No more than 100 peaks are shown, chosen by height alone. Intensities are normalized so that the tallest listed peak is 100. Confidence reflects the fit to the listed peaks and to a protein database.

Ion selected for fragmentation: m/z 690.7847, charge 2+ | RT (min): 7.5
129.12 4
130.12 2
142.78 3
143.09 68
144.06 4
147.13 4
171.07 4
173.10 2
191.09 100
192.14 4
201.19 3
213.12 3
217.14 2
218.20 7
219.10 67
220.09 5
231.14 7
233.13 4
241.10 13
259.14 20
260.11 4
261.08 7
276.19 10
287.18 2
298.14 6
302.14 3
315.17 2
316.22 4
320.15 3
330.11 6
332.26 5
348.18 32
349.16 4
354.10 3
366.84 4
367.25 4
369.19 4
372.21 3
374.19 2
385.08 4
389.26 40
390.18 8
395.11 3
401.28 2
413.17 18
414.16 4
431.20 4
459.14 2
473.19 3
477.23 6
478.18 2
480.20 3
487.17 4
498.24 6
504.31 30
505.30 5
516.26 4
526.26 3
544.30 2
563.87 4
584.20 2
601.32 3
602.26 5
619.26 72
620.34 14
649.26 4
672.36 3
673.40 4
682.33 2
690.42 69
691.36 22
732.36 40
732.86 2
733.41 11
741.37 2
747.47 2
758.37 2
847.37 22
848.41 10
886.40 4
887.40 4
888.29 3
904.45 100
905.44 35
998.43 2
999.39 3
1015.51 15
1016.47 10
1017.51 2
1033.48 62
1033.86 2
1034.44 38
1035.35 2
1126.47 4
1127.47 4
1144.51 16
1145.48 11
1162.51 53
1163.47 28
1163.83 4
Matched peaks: 129.12 y1-H2O, 147.13 y1, 191.09 a2, 218.20 y2, 219.10 b2, 315.17 y3-NH3, 320.15 a3, 330.11 b3-H2O, 332.26 y3, 348.18 b3, 372.21 y4-NH3, 389.26 y4, 390.18 y4 isotope, 459.14 b4-H2O, 477.23 b4, 478.18 b4 isotope, 504.31 y5, 505.30 y5 isotope, 516.26 b5-H2O, 601.32 y6-H2O, 602.26 y6-NH3, 619.26 y6, 620.34 y6 isotope, 649.26 b6, 732.36 y7, 847.37 y8, 848.41 y8 isotope, 886.40 y9-H2O, 904.45 y9, 905.44 y9 isotope, 1015.51 y10-H2O, 1033.48 y10, 1144.51 y11-H2O, 1162.51 y11, 1163.47 b11
Interpretation: SMEEGDIDDGNAK - high, 99%
Modified residues: none
Chemical formula: C53H85N15O26S
Calculated monoisotopic mass: 1379.5511 Da
Share of listed intensity explained: 64%
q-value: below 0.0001
Source protein: Vinylacetyl-CoA Delta-isomerase (Nmar_0207, A9A1Y2)
Residues: 243-255
Neutral mass: 1379.555 Da
Order not fixed by the main ion series: S1-M2

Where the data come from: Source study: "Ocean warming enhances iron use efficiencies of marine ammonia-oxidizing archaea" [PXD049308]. Source species: Nitrosopumilus maritimus SCM1. Recorded for this sample: strain: SCM1; material: whole cells; medium: trace metal clean medium with 1 mM ammonia. enzyme=trypsin. Data were collected on Orbitrap Fusion. Expect fragment mass errors of up to 0.5 m/z.